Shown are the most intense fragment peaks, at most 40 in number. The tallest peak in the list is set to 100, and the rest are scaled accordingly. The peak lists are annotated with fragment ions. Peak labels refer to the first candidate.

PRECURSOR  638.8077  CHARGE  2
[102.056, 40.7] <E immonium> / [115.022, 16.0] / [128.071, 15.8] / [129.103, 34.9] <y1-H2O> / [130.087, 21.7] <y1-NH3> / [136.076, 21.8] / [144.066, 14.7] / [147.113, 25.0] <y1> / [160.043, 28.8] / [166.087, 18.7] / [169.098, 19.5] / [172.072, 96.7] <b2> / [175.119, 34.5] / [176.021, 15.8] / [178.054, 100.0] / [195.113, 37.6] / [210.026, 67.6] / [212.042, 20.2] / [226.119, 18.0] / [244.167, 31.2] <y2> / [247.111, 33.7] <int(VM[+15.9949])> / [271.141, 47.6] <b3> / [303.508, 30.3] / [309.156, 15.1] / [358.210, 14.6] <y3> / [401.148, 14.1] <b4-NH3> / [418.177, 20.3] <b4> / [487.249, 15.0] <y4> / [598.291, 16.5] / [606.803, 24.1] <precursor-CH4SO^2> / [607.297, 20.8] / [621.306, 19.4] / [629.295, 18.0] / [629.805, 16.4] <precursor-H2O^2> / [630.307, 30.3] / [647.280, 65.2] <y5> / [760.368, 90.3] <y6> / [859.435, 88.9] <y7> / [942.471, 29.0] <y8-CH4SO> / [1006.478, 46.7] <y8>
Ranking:
1. GNVM[+15.9949]VIC[+57.0215]ENPK (99%)
PTMs: oxidation on M4 and carbamidomethylation on C7
Molecular formula: C52H89N15O18S2
Theoretical neutral mass: 1275.5951 Da
Explained intensity: 57%
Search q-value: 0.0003
From protein: Large ribosomal subunit protein bL36 (rpmJ, A0A3D9HUN1)
Protein positions: 21-31
Precursor neutral mass: 1275.601 Da
Residues the ladder does not order: G1-N2

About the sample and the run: Sample origin: Cohnella sp. Digestion enzyme: trypsin. The spectra come from Q Exactive HF, and fragmentation was by HCD.